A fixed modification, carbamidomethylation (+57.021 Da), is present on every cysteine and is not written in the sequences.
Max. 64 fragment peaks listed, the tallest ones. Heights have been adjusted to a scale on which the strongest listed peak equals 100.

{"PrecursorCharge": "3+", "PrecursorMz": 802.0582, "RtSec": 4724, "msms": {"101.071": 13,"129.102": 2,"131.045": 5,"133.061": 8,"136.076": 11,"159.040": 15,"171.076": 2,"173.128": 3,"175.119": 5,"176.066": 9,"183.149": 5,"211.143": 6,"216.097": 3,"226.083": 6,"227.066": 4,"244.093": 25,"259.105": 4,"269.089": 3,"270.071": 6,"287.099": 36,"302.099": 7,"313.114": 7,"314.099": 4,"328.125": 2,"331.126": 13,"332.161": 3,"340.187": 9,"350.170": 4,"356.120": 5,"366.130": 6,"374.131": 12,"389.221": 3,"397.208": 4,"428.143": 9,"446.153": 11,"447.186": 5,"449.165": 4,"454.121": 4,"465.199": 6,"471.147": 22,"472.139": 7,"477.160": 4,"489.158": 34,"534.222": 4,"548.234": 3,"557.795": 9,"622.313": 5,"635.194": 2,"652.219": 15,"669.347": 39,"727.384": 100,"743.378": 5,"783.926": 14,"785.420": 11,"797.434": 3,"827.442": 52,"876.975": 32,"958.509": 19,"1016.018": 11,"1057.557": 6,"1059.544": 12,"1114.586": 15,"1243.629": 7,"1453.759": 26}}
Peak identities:
- y1, 175.119
- y5, 669.347
- y8, 1057.557
- y9, 1114.586
- y9++, 557.795
- y10, 1243.629
- y10++, 622.313
- y12, 1453.759
- y12++, 727.384
- y13++, 783.926
- y14++, 827.442
- y15++, 876.975
- y16++, 958.509
- y17++, 1016.018
- y18++, 1059.544
- b1, 159.040
- b2, 287.099
- b3, 374.131
- b4, 489.158
- b5, 652.219
- b2-H2O, 269.089
- b2-NH3, 270.071
- b3-H2O, 356.120
- b4-H2O, 471.147
- b5-NH3, 635.194
- a1, 131.045
- a2, 259.105
- internal IP-CO, 183.149
- internal IP, 211.143
- internal QS, 216.097
- internal QSD-H2O, 313.114
- internal QSD, 331.126
- internal YVS-H2O, 332.161
- internal PIE, 340.187
- internal YVS, 350.170
- internal SDY, 366.130
- internal PYK, 389.221
- internal PIEG, 397.208
- internal EGPY, 447.186
- internal SDYV, 465.199
- immonium Q, 101.071
- immonium Y, 136.076
Peptide call: (carb)-DQSDYVSIPIEGPYKPPHYR - good
PTMs: carbamylation on the N-terminus; Error: +1.3 ppm; Explained intensity: 82%; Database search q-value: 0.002

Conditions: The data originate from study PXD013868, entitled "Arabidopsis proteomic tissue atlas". The sample was prepared from Arabidopsis thaliana. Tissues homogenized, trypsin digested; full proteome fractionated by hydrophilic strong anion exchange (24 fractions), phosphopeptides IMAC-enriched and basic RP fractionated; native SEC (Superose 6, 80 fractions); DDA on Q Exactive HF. Sample details: strain: Columbia-0; genotype: wild type. Proteolytic enzyme: trypsin. The mass spectrometer used was Q Exactive HF, with HCD as the fragmentation method.